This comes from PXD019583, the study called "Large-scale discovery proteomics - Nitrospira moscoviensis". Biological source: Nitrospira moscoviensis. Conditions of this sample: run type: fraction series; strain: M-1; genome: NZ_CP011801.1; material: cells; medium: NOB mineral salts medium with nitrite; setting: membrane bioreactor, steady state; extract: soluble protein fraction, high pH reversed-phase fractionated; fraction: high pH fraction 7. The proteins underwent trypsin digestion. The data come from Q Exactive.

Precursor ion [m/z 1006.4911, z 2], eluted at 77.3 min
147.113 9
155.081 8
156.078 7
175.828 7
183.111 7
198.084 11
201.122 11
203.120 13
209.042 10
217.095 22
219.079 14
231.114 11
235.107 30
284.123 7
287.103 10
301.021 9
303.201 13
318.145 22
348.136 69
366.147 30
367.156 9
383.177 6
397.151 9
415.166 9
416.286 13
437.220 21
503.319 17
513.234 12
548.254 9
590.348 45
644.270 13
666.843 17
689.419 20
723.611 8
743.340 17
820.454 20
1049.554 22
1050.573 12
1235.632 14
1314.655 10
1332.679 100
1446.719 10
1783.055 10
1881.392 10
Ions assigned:
y1 147.113
y3 303.201
y4 416.286
y5 503.319
y6 590.348
y7 689.419
y8 820.454
y10 1049.554
y12 1235.632
y13 1332.679
y13^2 666.843
y14 1446.719
b2 235.107
b3 366.147
y13-H2O 1314.655
b2-H2O 217.095
b3-H2O 348.136
b5-H2O 548.254
int PG 155.081
int VT-H2O 183.111
int VT 201.122
int MV-CO 203.120
int SM 219.079
int MV 231.114
int PGE 284.123
int SMV 318.145
int PGETQM 644.270
Candidate peptides:
1) FSMVTNPGETQMVSSLGVK (prob. 99%)
Precursor mass error: -3.9 ppm | Bonds covered: 13 of 18 | Source protein: Light-independent protochlorophyllide reductase subunit B-like C-terminal domain-containing protein (NITMOv2_0340, A0A0K2G743)